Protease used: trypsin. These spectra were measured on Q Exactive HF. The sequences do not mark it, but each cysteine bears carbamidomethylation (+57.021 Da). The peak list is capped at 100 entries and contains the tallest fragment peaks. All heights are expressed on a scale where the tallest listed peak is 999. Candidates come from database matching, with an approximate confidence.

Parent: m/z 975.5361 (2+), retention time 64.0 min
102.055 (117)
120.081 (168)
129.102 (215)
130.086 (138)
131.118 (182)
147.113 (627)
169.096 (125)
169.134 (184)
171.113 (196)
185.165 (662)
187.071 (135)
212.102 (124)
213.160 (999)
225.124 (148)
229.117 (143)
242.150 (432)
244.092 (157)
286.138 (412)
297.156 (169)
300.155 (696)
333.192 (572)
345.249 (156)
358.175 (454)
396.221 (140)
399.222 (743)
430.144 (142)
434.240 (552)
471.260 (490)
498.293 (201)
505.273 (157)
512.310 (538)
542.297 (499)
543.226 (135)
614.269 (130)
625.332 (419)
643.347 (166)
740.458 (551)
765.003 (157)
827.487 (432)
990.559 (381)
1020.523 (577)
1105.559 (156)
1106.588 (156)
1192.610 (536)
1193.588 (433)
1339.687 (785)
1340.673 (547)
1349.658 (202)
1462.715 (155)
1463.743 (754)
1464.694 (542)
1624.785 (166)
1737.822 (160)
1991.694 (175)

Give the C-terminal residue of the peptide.
K = lysine.

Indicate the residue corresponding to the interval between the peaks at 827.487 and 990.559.
Taking the difference yields 163.072, in agreement with tyrosine (Y), residue mass 163.063.

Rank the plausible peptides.
VILGEVFSDYSPAQVVVK
Confidence in the match: 99%

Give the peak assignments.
{"213.160": "b2", "1339.687": "y12", "399.222": "internal LGEV", "300.155": "internal LGE", "185.165": "a2", "147.113": "y1", "740.458": "y7", "512.310": "b5", "1192.610": "y11", "827.487": "y8", "286.138": "internal GEV", "990.559": "y9", "129.102": "y1-H2O", "297.156": "internal PAQ", "120.081": "Imm-F", "1105.559": "b10-H2O", "345.249": "y3", "396.221": "internal PAQV", "130.086": "y1-NH3", "102.055": "Imm-E"}

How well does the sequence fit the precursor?
The error is +3.4 ppm relative to the theoretical m/z of 975.5328.

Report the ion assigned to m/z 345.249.
The peak at m/z 345.249 belongs to y3, i.e. the last 3 residues (VVK), charge 1+.

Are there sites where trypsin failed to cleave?
Count: 0.